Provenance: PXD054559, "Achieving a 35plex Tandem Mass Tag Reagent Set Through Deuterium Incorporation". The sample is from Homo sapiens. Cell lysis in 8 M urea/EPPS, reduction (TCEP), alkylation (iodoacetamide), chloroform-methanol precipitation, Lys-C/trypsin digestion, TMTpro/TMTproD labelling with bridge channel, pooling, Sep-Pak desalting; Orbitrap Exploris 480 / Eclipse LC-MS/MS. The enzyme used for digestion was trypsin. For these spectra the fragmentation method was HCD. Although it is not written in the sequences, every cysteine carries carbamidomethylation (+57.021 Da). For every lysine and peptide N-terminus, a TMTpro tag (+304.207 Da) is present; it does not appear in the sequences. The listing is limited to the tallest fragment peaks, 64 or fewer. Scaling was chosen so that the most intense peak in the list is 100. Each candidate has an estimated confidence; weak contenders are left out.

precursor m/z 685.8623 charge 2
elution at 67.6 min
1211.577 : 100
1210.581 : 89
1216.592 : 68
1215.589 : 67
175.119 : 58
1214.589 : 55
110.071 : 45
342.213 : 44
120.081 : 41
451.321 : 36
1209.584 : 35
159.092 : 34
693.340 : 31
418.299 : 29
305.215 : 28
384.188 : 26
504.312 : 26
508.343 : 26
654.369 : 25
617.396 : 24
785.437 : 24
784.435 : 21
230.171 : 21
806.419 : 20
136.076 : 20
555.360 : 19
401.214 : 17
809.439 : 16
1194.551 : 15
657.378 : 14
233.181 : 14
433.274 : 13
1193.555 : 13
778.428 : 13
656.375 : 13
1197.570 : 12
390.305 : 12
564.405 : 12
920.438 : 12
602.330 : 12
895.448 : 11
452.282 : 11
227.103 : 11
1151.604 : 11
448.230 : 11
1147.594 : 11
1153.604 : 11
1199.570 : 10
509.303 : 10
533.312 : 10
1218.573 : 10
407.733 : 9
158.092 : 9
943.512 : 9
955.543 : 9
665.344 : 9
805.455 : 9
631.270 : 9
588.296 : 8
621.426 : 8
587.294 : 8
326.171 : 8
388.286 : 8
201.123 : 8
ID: FGFQWPER
Assignment confidence: very high
Not ruled out: none in contention
PTMs: only the fixed ones | Formula: C60[13C]7H92N14[15N]2O15 | Calculated mass: 1369.7104 Da | Mass error: -0.2 ppm | Explained intensity: 19% | Bond coverage: 6 of 7 | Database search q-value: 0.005 | Order not fixed by the main ion series: P6-E7
Annotated peaks: Imm-F = 120.081, y(1)-NH3 = 158.092, Imm-W = 159.092, y(1) = 175.119, cleaved tag = 305.215, y(3)-NH3 = 384.188, y(3) = 401.214, b(1) = 452.282, b(2) = 509.303, y(4) = 587.294, b(3) = 656.375, b(4) = 784.435